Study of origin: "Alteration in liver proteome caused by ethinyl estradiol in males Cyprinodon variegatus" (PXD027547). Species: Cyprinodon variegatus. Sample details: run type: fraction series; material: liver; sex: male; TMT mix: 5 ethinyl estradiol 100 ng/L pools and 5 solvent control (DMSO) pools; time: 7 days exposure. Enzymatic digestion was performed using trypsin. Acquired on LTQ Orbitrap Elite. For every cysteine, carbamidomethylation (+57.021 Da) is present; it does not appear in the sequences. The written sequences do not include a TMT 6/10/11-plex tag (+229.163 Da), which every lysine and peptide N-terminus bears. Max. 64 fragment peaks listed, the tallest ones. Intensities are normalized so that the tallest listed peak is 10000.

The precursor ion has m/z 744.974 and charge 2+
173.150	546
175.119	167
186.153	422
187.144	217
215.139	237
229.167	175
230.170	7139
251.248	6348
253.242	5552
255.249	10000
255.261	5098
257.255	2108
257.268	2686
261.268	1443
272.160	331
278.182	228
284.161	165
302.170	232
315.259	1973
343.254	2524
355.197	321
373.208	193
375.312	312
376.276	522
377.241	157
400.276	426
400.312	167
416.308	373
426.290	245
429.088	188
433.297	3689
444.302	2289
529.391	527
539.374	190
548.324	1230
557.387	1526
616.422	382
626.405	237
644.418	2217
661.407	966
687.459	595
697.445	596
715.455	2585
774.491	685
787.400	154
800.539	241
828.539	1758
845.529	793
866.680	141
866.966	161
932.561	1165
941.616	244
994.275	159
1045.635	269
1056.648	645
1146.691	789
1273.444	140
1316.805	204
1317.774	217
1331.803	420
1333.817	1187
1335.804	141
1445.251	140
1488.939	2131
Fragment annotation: 376.276 (y1 +K); 433.297 (y2 +G); 548.324 (y3 +D); 661.407 (y4 +I); 774.491 (y5 +L); 845.529 (y6 +A); 932.561 (y7 +S); 1045.635 (y8 +L); 1146.691 (y9 +T); 343.254 (b1 +L); 444.302 (b2 +T); 557.387 (b3 +L); 644.418 (b4 +S); 715.455 (b5 +A); 828.539 (b6 +L); 941.616 (b7 +I); 1056.648 (b8 +D); 426.290 (b2-H2O); 539.374 (b3-H2O); 626.405 (b4-H2O); 697.445 (b5-H2O); 315.259 (a1); 416.308 (a2); 529.391 (a3); 616.422 (a4); 687.459 (a5); 800.539 (a6); 1488.939 (p); 272.160 (LSA internal); 284.161 (TLS-H2O internal); 302.170 (TLS internal); 373.208 (TLSA internal); 230.170 (cleaved tag)
Match: LTLSALIDGK (about even, 60%); alternatively LTLSALLDGK (less likely, 35%)
Measured neutral mass: 1487.933 Da